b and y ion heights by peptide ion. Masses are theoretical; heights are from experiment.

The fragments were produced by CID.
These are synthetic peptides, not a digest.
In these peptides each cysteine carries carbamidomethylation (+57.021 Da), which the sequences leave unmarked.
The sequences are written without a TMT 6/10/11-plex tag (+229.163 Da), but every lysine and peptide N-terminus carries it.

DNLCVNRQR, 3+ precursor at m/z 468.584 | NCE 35
175.1190 34 y1+
230.1430 12 y3++
287.1644 5 y4++
303.1775 8 y2+
336.6986 6 y5++
345.1971 77 b1+
459.2401 100 b2+
530.2775 71 y8++
551.2872 66 b7++
572.3242 83 b3+
573.3216 49 y4+
615.3165 49 b8++
672.3900 3 y5+
732.3548 12 b4+
831.4232 3 b5+
945.4661 2 b6+

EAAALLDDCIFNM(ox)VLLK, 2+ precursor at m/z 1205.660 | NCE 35
359.2128 9 b1+
376.2757 25 y1+
430.2499 18 b2+
489.3598 25 y2+
501.2870 36 b3+
572.3242 65 b4+
602.4438 33 y3+
685.4082 73 b5+
701.5123 14 y4+
798.4922 51 b6+
848.5477 6 y5+
913.5192 100 b7+
955.5201 10 y14++
962.5906 14 y6+
1028.5461 98 b8+
1109.6591 24 y7+
1188.5768 10 b9+
1222.7430 7 y8+
1301.6609 43 b10+
1382.7737 49 y9+
1448.7292 30 b11+
1497.8007 50 y10+
1562.7722 23 b12+
1612.8276 39 y11+
1709.8076 8 b13+
1725.9116 28 y12+
1808.8760 16 b14+
1838.9957 14 y13+
1910.0328 9 y14+
1921.9601 16 b15+
1981.0699 6 y15+

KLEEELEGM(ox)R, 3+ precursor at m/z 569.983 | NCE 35
175.1190 4 y1+
294.2177 12 b1++
350.7597 12 b2++
379.1758 19 y3+
415.2810 15 b3++
479.8023 15 b4++
544.3236 27 b5++
587.4281 8 b1+
600.8657 31 b6++
621.3025 8 y5+
665.3870 100 b7++
693.8976 35 b8++
750.3451 12 y6+
767.4153 23 b9++
879.3876 8 y7+

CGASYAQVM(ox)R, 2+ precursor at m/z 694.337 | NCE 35
310.6629 2 y5++
322.1544 12 y2+
390.2009 77 b1+
421.2228 8 y3+
435.7105 2 y7++
447.2223 38 b2+
471.2291 8 y8++
518.2595 65 b3+
549.2814 21 y4+
605.2914 69 b4+
620.3185 85 y5+
768.3548 54 b5+
783.3818 17 y6+
839.3919 60 b6+
870.4138 40 y7+
941.4509 27 y8+
967.4505 100 b7+
998.4724 77 y9+
1066.5189 98 b8+
1213.5543 62 b9+

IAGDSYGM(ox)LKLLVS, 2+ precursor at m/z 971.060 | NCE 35
343.2543 8 b1+
414.2914 5 b2+
471.3128 4 b3+
586.3398 52 b4+
673.3718 5 b5+
755.9207 19 b10++
788.5443 6 y5+
799.9367 1 y13++
812.4626 44 b11++
836.4351 13 b6+
869.0047 100 b12++
893.4566 6 b7+
901.6284 5 y6+
918.5389 99 b13++
1040.4921 4 b8+
1105.6852 5 y8+
1153.5760 3 b9+
1268.7485 3 y9+
1355.7806 20 y10+
1527.8290 4 y12+
1598.8661 6 y13+